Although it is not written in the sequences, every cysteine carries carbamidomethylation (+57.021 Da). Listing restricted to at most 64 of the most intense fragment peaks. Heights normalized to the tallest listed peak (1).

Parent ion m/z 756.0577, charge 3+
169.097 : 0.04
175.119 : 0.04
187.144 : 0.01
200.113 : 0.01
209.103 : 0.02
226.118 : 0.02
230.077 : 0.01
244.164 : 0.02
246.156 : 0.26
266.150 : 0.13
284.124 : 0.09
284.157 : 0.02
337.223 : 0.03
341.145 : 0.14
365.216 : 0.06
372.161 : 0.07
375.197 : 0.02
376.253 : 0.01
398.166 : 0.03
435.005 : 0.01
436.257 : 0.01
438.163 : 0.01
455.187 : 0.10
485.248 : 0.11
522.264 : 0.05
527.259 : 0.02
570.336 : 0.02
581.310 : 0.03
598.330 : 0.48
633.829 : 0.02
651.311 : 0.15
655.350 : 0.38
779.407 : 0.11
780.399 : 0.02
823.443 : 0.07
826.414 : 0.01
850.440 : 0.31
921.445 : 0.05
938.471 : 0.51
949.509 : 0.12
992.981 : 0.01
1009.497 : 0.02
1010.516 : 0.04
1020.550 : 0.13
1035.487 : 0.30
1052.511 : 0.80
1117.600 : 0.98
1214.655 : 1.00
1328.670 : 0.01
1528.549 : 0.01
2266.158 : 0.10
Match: [+43.0058]-RGDIIGPADNPPAVAKEFEAR
Chance of being right: 85%
Modifications: carbamylation on the N-terminus; Formula: C98H156N30O32; Calculated monoisotopic mass: 2265.1502 Da; Precursor error: +0.5 ppm; Explained intensity: 94%; Bond coverage: 18 of 20; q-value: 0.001; Order taken from the database: G2-D3, P7-A8
Peak labels:
y1	175.119
y2	246.156
y3	375.197
y4	522.264
y5	651.311
y6	779.407
y7	850.440
y8	949.509
y9	1020.550
y10	1117.600
y11	1214.655
b1	200.113
b3	372.161
b4	485.248
b5	598.330
b6	655.350
b8	823.443
b9	938.471
b10	1052.511
y16-NH3++	826.414
b5-NH3	581.310
b9-NH3	921.445
b10-NH3	1035.487
a5	570.336
prec	2266.158
PA internal	169.097
GPA internal	226.118
DN internal	230.077
PPA internal	266.150
PAD internal	284.124
GPAD internal	341.145
PPAV internal	365.216
PADN internal	398.166
PPAVA internal	436.257

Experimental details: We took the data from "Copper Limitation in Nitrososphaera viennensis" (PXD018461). Species: Nitrososphaera viennensis EN76. Recorded for this sample: strain: EN76; material: cells; treatment: copper limitation (TETA chelator); time: 13 days; extract: TRIzol protein extract. Proteins were cut into peptides with trypsin. The spectra were recorded on Q Exactive Plus. Charge deconvolution was applied to those fragments whose charge was readable.